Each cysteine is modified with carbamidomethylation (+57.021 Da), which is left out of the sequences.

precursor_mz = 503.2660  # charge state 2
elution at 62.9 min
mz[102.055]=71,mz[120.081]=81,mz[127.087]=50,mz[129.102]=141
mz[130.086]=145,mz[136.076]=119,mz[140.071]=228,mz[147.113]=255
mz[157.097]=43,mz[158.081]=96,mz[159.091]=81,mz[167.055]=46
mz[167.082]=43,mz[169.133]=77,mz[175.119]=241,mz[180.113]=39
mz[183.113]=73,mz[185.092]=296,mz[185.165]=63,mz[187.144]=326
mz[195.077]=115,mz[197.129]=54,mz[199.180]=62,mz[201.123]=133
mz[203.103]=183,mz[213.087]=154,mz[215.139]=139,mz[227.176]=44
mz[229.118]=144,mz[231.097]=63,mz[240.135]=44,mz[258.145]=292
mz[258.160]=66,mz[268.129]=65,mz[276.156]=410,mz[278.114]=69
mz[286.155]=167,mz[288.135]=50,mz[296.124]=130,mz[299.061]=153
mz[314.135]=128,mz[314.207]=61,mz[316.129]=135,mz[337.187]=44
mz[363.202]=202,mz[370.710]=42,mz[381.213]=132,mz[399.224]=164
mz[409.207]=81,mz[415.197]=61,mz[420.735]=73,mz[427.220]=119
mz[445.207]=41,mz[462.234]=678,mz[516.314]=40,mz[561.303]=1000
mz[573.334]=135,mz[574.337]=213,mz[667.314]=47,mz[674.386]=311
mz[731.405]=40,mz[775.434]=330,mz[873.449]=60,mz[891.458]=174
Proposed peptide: ETTIVWEK (0.99)
Monoisotopic mass: 1004.5179 Da
Share of listed intensity explained: 58%
Cleavages seen: 6 of 7
Stretches of unproven order: E1-T2
What each peak is: y1 (147.113), y2 (276.156), y3 (462.234), y4 (561.303), y5 (674.386), y6 (775.434), b2 (231.097), y1-18 (129.102), y1-17 (130.086), y2-18 (258.145), y3-17 (445.207), b2-18 (213.087), b3-18 (314.135), b4-18 (427.220), a1 (102.055), a2 (203.103), internal TI-28 (187.144), internal TI-18 (197.129), internal TI (215.139), internal VW-28 (258.160), internal VW (286.155), internal WE-28 (288.135), internal TIV (314.207), internal WE (316.129), internal VWE (415.197), imm. W (159.091)

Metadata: Proteins were proteolysed with trypsin. Instrument for these spectra: Q Exactive HF.